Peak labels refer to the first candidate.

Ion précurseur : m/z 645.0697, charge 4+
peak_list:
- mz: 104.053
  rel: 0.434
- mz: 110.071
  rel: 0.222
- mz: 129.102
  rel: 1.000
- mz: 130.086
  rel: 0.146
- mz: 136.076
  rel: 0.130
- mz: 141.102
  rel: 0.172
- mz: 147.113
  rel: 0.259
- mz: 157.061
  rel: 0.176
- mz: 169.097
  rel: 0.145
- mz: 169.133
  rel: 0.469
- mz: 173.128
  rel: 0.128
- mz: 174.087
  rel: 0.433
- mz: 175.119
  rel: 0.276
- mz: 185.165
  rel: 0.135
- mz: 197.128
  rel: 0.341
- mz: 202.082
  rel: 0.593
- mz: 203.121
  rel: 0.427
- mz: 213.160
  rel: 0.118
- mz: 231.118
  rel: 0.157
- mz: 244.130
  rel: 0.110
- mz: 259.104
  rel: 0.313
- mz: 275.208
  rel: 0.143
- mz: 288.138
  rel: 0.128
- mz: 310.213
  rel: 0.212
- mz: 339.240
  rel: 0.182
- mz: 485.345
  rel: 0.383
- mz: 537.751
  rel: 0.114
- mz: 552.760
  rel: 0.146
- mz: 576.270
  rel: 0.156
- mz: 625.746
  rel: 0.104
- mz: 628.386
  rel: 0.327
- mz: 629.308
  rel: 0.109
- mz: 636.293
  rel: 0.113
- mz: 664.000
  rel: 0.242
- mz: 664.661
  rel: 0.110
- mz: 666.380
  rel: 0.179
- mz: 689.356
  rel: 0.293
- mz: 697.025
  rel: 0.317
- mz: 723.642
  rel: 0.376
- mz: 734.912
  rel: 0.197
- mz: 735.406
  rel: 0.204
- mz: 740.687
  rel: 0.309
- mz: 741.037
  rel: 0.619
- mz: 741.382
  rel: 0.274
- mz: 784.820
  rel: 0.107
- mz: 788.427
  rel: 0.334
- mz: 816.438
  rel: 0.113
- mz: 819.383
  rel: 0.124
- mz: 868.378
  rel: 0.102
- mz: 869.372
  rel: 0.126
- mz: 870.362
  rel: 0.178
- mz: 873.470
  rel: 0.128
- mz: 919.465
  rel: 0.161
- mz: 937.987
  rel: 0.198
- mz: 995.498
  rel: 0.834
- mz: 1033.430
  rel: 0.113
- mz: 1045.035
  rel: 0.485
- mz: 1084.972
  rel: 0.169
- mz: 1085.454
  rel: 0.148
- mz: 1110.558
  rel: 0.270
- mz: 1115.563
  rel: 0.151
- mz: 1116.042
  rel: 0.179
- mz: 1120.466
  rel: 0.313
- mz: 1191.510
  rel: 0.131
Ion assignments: 147.113 y1 +K, 275.208 y2 +K, 485.345 y4 +PL, 666.380 y11++, 734.912 y12++ +H, 816.438 y13++ +Y, 873.470 y14++ +N, 937.987 y15++ +E, 995.498 y16++ +D, 664.000 y16+++, 1045.035 y17++ +V, 697.025 y17+++, 1110.558 y18++ +M, 202.082 b2 +NS, 259.104 b3 +G, 129.102 y1-H2O, 130.086 y1-NH3, 174.087 a2, 244.130 internal SGV, 288.138 internal GVM, 310.213 internal VPL, 339.240 internal PLK, 104.053 M immonium, 110.071 H immonium, 136.076 Y immonium
Best match: NSGVMVDENYHFREPSMVPLKK
Certainty: 99%
Modifications: none | Chemical formula: C113H177N31O34S2 | Calculated monoisotopic mass: 2576.2516 Da | Mass error: -0.7 ppm

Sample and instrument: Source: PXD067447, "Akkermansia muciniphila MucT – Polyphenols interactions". Sampled organism(s): Akkermansia muciniphila ATCC BAA-835. Protein digestion was performed with trypsin. Fragmentation by HCD; spectra measured on Orbitrap Exploris 480.